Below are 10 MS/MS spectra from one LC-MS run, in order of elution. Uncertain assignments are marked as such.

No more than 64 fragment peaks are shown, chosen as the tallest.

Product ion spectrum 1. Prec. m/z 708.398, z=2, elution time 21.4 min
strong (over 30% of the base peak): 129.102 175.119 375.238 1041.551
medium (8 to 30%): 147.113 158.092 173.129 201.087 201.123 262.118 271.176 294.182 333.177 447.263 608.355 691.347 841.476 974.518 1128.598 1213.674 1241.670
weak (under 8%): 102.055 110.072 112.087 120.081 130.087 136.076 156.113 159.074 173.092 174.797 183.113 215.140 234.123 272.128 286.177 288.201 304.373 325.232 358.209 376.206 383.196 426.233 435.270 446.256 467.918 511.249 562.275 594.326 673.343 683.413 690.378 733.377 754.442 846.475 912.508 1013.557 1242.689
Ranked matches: none found

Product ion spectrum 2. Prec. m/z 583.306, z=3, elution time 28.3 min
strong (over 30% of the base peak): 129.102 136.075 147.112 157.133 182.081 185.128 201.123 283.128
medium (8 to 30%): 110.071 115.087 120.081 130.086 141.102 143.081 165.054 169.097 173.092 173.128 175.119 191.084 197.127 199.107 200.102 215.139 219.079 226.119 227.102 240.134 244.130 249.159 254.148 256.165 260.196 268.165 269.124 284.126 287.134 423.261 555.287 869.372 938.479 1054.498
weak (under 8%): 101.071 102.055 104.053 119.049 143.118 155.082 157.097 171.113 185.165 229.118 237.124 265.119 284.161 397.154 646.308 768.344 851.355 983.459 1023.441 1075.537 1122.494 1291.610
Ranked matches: {"LAATVTDHDEATVYLK picked at isotope +1": "almost certain, 99%"}
Molecular formula: C77H123N19O27
Bonds covered: 8 of 15
What each peak is:
Imm-E	102.06
Imm-H	110.07
y1-H2O	129.10
y1-NH3	130.09
Imm-Y	136.08
y1	147.11
a2	157.13
b2	185.13
int(AAT-H2O)	226.12
int(AAT)	244.13
b3	256.17
y2	260.20
y3	423.26
y11 2+	646.31
y8	938.48
y9	1075.54
y11	1291.61

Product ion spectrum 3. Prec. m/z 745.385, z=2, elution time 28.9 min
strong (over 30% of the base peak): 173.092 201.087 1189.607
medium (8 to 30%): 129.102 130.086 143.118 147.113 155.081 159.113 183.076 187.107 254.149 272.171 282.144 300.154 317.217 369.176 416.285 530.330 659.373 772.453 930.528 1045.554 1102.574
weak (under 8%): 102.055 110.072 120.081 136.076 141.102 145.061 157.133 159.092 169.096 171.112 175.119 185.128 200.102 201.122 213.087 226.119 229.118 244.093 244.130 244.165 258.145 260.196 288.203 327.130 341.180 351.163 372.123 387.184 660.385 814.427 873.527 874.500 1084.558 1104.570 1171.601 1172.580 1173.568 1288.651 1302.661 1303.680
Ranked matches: {"EAVSGN[Deamidated]GTLENVGIK picked at isotope +1": "highly likely, 90%"}
Molecular formula: C62H105N17O25
Bonds covered: 12 of 14
What each peak is:
a1	102.06
y1-H2O	129.10
y1-NH3	130.09
int(AV-CO)	143.12
int(SG)	145.06
y1	147.11
int(VS-CO)	159.11
int(VS-H2O)	169.10
int(AV)	171.11
a2	173.09
b2-H2O	183.08
int(VS)	187.11
b2	201.09
int(VSG-H2O)	226.12
int(EN)	244.09
int(VSG)	244.13
int(AVS)	258.15
y2	260.20
b3-H2O	282.14
b3	300.15
y3	317.22
b4-H2O	369.18
b4	387.18
y4	416.29
y5	530.33
y6	659.37
y7	772.45
y9	930.53
y10	1045.55
y11-H2O	1084.56
y11	1102.57
y12-H2O	1171.60
y12-NH3	1172.58
y12	1189.61

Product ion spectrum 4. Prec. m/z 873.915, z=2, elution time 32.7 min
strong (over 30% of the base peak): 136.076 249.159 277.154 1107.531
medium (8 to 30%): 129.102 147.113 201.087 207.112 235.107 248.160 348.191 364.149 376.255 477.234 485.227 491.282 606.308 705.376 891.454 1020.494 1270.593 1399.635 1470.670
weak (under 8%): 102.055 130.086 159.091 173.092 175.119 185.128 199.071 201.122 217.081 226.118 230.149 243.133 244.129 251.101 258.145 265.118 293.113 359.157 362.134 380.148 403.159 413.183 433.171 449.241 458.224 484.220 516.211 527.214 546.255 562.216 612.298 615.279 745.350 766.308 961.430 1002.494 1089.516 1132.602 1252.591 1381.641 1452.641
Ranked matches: no confident match

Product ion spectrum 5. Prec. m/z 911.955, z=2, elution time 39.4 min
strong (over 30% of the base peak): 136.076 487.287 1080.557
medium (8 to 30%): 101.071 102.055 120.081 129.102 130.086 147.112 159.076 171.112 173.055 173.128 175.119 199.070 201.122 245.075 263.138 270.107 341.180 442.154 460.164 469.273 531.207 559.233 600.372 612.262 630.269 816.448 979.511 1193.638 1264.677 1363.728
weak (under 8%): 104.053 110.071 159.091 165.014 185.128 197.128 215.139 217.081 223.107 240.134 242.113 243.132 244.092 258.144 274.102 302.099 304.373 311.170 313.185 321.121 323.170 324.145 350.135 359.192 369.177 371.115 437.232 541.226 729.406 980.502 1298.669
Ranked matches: {"GDESAVAITYSELPGSVK": "almost certain, 99%"}
Molecular formula: C79H127N19O30
Bonds covered: 12 of 17
What each peak is:
Imm-E	102.06
y1-H2O	129.10
y1-NH3	130.09
Imm-Y	136.08
y1	147.11
int(SA)	159.08
int(AV)	171.11
b2	173.06
int(AI)	185.13
int(IT-H2O)	197.13
int(ES-H2O)	199.07
int(IT)	215.14
int(ES)	217.08
int(SAV-H2O)	240.13
int(PGS)	242.11
int(EL)	243.13
int(DE)	245.08
int(SAV)	258.14
a3	274.10
b3	302.10
int(PGSV)	341.18
b4-H2O	371.12
b5-H2O	442.15
b5	460.16
y5-H2O	469.27
y5	487.29
b6-H2O	541.23
b6	559.23
y6	600.37
b7-H2O	612.26
b7	630.27
y7	729.41
y8	816.45
y9	979.51
y10	1080.56
y11	1193.64
y12	1264.68
y13	1363.73

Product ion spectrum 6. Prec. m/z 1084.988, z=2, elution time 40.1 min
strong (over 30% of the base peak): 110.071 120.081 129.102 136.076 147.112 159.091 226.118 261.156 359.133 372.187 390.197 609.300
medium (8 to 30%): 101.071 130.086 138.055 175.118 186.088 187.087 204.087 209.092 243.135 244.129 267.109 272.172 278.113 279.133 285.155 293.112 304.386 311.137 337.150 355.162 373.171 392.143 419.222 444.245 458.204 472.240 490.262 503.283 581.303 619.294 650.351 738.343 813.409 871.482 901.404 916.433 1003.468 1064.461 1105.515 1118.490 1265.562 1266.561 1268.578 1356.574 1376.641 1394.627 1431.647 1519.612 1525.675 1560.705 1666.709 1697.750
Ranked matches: {"N[Deamidated]GWVGQMQFDSPAEEASANK picked at isotope +2": "highly likely, 90%"}
Molecular formula: C92H135N25O34S
Bonds covered: 11 of 19
What each peak is:
Imm-Q	101.07
Imm-F	120.08
y1-H2O	129.10
y1-NH3	130.09
y1	147.11
Imm-W	159.09
y2-NH3	244.13
y2	261.16
int(VGQ)	285.16
b3	359.13
y4	419.22
b4	458.20
y5	490.26
y6	619.29
y9	916.43
y10	1003.47
y11	1118.49
y12	1265.56
y12 isotope	1266.56

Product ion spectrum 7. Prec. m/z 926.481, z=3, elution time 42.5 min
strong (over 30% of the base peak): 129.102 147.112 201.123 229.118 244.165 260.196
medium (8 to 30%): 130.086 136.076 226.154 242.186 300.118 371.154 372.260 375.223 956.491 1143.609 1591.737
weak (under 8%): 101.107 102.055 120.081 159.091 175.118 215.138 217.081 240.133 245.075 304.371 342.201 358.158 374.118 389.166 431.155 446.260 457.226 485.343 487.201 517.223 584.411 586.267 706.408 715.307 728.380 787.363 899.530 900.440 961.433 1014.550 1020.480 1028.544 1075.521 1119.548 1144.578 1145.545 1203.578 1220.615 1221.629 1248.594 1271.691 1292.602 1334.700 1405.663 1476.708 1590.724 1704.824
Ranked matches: {"VEIDEEKIYEGSIKEDWEVLKPK picked at isotope +1": "almost certain, 99%"}
Molecular formula: C126H198N28O42
Bonds covered: 17 of 22
What each peak is:
Imm-K	101.11
Imm-E	102.06
y1-H2O	129.10
y1-NH3	130.09
Imm-Y	136.08
y1	147.11
Imm-W	159.09
a2	201.12
int(DE-CO)	217.08
y2-H2O	226.15
b2	229.12
int(KI)	242.19
y2	244.17
int(DE)	245.08
b3	342.20
int(EID)	358.16
y3	372.26
int(DEE)	374.12
int(EDW)	431.16
b4	457.23
y4	485.34
int(EIDE)	487.20
y5	584.41
b5	586.27
b6	715.31
y7	899.53
b8	956.49
y8	1014.55
b9	1119.55
y9	1143.61
b10	1248.59
y10	1271.69

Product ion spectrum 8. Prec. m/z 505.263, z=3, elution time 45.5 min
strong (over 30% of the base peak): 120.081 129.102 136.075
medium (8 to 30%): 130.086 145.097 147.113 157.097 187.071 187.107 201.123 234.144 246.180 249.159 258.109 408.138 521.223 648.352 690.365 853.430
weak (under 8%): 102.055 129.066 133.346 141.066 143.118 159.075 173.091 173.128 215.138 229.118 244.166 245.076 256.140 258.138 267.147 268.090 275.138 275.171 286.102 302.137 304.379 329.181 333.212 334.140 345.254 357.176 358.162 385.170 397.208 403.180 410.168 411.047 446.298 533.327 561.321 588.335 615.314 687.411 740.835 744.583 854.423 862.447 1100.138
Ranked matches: {"ADAVFFDVDSTVVK picked at isotope +1": "highly likely, 90%"}
Molecular formula: C69H105N15O23
Bonds covered: 10 of 13
What each peak is:
Imm-F	120.08
y1-H2O	129.10
y1-NH3	130.09
y1	147.11
a2	159.08
y3 2+	173.13
b2	187.07
y4-NH3 2+	215.14
y2	246.18
b3	258.11
int(VDS)	302.14
a4	329.18
y3	345.25
b4	357.18
int(VDST)	403.18
int(FFD)	410.17
y4	446.30
y5	533.33
y6	648.35
y8	862.45

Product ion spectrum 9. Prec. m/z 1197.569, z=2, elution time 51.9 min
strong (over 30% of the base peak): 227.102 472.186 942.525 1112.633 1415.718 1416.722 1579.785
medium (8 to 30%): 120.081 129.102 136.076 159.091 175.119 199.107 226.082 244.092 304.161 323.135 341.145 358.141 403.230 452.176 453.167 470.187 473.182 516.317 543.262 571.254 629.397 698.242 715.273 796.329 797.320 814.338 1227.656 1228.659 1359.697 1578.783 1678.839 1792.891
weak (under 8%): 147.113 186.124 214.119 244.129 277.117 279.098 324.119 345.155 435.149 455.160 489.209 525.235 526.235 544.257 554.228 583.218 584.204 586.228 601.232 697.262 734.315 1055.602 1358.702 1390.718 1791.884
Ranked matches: {"ENPEMNVYGMDGIPSELLVER picked at isotope +2": "almost certain, 99%"}
Molecular formula: C102H162N26O36S2
Bonds covered: 17 of 20
What each peak is:
Imm-Y	136.08
y1	175.12
int(NV-CO)	186.12
int(PE-CO)	199.11
int(NV)	214.12
b2-H2O	226.08
int(PE)	227.10
b2	244.09
y2	304.16
b3-H2O	323.14
b3-NH3	324.12
b3	341.15
int(PEM)	358.14
y3	403.23
b4-H2O	452.18
b4	470.19
int(NPEM)	472.19
y4	516.32
int(PEMNV)	571.25
b5-H2O	583.22
b5-NH3	584.20
b5	601.23
y5	629.40
b6-H2O	697.26
b6-NH3	698.24
b6	715.27
int(PEMNVY)	734.32
b7-H2O	796.33
b7-NH3	797.32
b7	814.34
y8	942.53
y9	1055.60
y10	1112.63
y11	1227.66
y11 isotope	1228.66
y12	1358.70
y12 isotope	1359.70
y13	1415.72
y13 isotope	1416.72
y14	1578.78
y14 isotope	1579.79
y16	1791.88
y16 isotope	1792.89

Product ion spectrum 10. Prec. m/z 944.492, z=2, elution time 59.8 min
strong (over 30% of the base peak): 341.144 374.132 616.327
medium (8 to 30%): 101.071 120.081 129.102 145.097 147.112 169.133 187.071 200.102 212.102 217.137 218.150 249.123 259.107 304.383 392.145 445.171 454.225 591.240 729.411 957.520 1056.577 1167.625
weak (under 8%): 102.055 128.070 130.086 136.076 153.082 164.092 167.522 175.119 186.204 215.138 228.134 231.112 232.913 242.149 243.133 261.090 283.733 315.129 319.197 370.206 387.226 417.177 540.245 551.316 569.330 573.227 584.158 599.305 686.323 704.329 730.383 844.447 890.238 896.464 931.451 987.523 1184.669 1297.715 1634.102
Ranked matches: {"EFDAQIQVLDIP[Oxidation]NEIK": "more likely than not, 70%"}
What each peak is:
Imm-Q	101.07
a1	102.06
Imm-F	120.08
y1-H2O	129.10
y1-NH3	130.09
y1	147.11
int(DA)	187.07
int(AQ)	200.10
int(EI-CO)	215.14
int(QV)	228.13
int(QI)	242.15
int(EI)	243.13
a2	249.12
b2-H2O	259.11
int(DAQ)	315.13
int(QIQ)	370.21
b3-H2O	374.13
b3	392.15
b4-H2O	445.17
b5-H2O	573.23
b5	591.24
y5-NH3	599.31
y5	616.33
b6-H2O	686.32
b6	704.33
y6	729.41
y7	844.45
b8	931.45
y8	957.52
y9	1056.58
y10-NH3	1167.63
y10	1184.67
y11	1297.72

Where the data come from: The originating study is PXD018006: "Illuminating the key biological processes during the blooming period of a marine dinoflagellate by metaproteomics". This sample is of Prorocentrum donghaiense origin. Sample details: material: cells (field phytoplankton); setting: coastal sea, dinoflagellate bloom area; extract: tryptic peptides, high-pH reversed-phase fraction. Digestion protease: trypsin. Peptides were fragmented with HCD and the spectra were recorded on Q Exactive HF.